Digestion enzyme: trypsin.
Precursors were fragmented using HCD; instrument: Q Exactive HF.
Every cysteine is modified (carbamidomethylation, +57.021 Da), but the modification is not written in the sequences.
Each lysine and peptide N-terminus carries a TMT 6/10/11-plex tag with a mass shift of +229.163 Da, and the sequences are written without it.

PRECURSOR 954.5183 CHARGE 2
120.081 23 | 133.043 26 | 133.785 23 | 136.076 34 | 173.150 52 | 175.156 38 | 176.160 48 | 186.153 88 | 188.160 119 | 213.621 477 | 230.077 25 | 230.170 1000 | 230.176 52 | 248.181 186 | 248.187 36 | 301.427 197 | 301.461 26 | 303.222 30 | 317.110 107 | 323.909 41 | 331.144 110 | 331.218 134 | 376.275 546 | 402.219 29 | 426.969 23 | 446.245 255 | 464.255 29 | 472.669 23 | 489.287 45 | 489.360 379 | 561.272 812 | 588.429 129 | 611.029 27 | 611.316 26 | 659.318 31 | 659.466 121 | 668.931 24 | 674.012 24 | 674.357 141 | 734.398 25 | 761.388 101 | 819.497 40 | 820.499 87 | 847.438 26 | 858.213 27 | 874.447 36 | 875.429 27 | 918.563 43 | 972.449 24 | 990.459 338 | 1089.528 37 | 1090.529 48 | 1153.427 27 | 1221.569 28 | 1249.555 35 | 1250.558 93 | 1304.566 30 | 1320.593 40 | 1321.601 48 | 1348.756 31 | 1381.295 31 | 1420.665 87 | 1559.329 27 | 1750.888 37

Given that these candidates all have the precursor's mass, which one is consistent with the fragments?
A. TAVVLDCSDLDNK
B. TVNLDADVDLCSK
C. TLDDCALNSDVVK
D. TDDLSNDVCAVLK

(D)

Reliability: 90%
Fragment assignments: 133.04 C(cam) immonium, 230.08 ND internal, 230.17 whole tag, 303.22 a_1, 317.11 SND internal, 331.14 VCA internal, 331.22 b_1, 376.28 y_1, 446.25 b_2, 489.36 y_2, 561.27 b_3, 588.43 y_3, 659.47 y_4, 674.36 b_4, 761.39 b_5, 819.50 y_5, 847.44 a_6, 875.43 b_6, 918.56 y_6, 972.45 b_7-H2O, 990.46 b_7, 1089.53 b_8, 1090.53 b_8 isotope, 1221.57 a_9, 1249.56 b_9, 1320.59 b_10, 1321.60 b_10 isotope